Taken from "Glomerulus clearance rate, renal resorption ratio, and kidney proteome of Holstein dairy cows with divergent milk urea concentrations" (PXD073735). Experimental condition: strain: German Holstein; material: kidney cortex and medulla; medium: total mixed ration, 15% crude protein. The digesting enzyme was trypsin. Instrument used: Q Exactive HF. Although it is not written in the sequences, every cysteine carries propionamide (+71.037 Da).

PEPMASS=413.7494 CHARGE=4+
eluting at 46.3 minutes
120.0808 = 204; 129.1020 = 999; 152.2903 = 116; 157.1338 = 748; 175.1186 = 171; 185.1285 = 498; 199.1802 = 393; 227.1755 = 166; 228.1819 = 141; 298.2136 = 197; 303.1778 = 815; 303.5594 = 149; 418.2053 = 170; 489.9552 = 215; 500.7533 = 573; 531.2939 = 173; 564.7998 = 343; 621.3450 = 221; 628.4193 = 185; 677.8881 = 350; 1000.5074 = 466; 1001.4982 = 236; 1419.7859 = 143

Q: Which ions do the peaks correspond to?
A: 303.18 (y2), 157.13 (a2), 500.75 (y8++), 185.13 (b2), 1000.51 (y8), 199.18 (int(LL-CO)), 677.89 (y11++), 564.80 (y9++), 621.35 (y10++), 489.96 (y12+++), 298.21 (b3), 531.29 (y4), 175.12 (y1), 418.21 (y3), 227.18 (int(LL))

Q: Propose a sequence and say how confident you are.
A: IALLLKPDKEIDQR
Estimated confidence: 0.99

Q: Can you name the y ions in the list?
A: y1, y2, y3, y4, y8, y9, y10, y11 and y12.

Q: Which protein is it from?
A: Retinol-binding protein 5 (RBP5, P82708), residues 33 to 46.

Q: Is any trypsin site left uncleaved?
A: Missed cleavages: 1; C-terminal to K9.